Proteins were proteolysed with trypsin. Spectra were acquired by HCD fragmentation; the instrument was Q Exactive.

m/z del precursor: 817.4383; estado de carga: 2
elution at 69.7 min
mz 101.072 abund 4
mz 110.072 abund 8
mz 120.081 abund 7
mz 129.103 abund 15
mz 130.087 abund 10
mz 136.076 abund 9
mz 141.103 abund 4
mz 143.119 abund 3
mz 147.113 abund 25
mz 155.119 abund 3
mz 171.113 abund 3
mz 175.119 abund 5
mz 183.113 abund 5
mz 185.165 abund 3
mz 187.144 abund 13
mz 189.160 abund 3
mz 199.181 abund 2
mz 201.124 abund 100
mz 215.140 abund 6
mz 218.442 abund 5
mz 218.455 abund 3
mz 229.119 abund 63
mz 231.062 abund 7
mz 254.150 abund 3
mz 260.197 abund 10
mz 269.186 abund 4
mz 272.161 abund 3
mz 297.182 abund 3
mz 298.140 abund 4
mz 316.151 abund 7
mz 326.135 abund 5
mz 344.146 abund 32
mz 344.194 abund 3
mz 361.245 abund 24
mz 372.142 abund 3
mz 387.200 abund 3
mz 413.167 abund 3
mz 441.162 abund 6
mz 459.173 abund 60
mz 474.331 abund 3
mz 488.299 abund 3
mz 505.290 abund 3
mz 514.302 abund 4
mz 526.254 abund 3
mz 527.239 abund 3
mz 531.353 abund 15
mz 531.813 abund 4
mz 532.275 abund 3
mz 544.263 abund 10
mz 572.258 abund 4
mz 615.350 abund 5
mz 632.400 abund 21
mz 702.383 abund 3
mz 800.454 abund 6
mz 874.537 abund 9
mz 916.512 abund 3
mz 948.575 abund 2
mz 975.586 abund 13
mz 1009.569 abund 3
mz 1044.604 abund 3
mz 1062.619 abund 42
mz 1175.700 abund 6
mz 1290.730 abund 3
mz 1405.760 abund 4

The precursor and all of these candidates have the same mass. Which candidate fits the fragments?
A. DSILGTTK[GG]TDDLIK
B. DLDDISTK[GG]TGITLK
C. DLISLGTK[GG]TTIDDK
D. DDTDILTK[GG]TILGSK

Choice B (DLDDISTK[GG]TGITLK). How many b and y ions does each candidate match? 4 for A, 18 for B, 3 for C and 2 for D.

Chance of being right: 99%
Ion assignments:
129.103 → y1-H2O+
130.087 → y1-NH3+
143.119 → internal GI-CO
147.113 → y1+
171.113 → internal GI
187.144 → internal IT-CO
201.124 → a2+
215.140 → internal IT
229.119 → b2+
231.062 → internal DD
254.150 → internal TGI-H2O
260.197 → y2+
272.161 → internal TGI
316.151 → a3+
326.135 → b3-H2O+
344.146 → b3+
344.194 → internal TK[GG]
361.245 → y3+
441.162 → b4-H2O+
459.173 → b4+
474.331 → y4+
488.299 → y8++
514.302 → internal K[GG]TGI
531.353 → y5+
531.813 → y9++
532.275 → internal STK[GG]T
544.263 → a5+
572.258 → b5+
632.400 → y6+
874.537 → y7+
975.586 → y8+
1044.604 → y9-H2O+
1062.619 → y9+
1175.700 → y10+
1290.730 → y11+
1405.760 → y12+